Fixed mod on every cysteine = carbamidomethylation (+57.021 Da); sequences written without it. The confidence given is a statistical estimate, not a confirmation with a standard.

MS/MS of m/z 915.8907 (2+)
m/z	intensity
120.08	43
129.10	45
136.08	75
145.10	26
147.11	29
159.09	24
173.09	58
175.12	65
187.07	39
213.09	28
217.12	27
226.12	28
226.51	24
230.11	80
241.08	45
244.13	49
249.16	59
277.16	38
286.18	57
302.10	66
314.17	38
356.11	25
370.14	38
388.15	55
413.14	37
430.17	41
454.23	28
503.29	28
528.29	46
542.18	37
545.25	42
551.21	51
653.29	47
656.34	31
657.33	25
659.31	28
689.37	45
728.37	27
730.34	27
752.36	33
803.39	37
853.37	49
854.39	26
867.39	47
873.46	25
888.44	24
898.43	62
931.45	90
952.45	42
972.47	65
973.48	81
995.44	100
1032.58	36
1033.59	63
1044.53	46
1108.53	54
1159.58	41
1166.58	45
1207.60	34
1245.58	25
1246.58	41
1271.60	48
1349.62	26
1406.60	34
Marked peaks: 175.12 -> y1 | 653.29 -> y5 | 752.36 -> y6 | 867.39 -> y7 | 995.44 -> y8 | 1108.53 -> y9 | 1271.60 -> y10 | 803.39 -> y7-CH4SO | 931.45 -> y8-CH4SO | 1044.53 -> y9-CH4SO | 1207.60 -> y10-CH4SO | 241.08 -> b2-H2O | 356.11 -> b3-H2O | 413.14 -> b4-H2O | 542.18 -> b5-H2O | 302.10 -> internal EDG | 136.08 -> imm(Y)
What it could be:
1. EEDGEYIQDVTEM[Oxidation]TR 99%
PTMs: oxidation on M13; Chemical formula: C74H115N19O33S; Monoisotopic mass: 1829.7625 Da; Precursor error: +2.4 ppm; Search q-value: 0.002; Measured neutral mass: 1829.767 Da

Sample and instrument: Organism(s): Sporothrix sp. Digest: trypsin. Acquisition: HCD on Orbitrap Exploris 480.